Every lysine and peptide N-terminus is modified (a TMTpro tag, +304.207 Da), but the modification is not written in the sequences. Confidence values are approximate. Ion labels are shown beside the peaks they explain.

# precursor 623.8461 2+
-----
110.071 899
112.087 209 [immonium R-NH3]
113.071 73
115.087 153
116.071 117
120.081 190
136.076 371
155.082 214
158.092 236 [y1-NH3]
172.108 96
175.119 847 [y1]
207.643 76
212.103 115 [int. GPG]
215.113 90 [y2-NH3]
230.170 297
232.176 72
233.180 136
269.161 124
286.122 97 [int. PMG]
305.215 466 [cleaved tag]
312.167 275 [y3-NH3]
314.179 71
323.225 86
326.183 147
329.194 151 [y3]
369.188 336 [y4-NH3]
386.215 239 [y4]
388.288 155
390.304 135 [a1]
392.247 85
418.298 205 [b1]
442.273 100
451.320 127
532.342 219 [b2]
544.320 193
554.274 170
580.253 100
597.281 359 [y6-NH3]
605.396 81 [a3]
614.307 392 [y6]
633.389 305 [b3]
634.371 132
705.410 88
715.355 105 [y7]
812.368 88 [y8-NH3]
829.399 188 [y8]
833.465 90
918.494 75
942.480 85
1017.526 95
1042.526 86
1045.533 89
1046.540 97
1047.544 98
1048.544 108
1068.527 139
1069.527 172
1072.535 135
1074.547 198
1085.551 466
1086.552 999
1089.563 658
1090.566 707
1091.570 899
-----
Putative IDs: {"LNTPMGPGR": "99%"}
Modifications: only the fixed ones
Elemental formula: C47[13C]7H92N14[15N]2O15S
Theoretical neutral mass: 1245.6824 Da
Precursor mass error: -3.8 ppm
Explained intensity: 35%
Backbone bonds with an ion: 6 of 8
From protein: Galectin-8 (LGALS8, O00214)
Protein positions: 191-199
Observed mass: 1245.678 Da
Order not shown by the fragments: P4-M5, P7-G8

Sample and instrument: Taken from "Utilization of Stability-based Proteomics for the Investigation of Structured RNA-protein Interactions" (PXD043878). The sample under study is from Homo sapiens. Recorded for this sample: strain: LNCaP; material: nuclear lysate. The proteins had been digested by trypsin. Spectra were acquired by HCD fragmentation; the instrument was Orbitrap Exploris 480.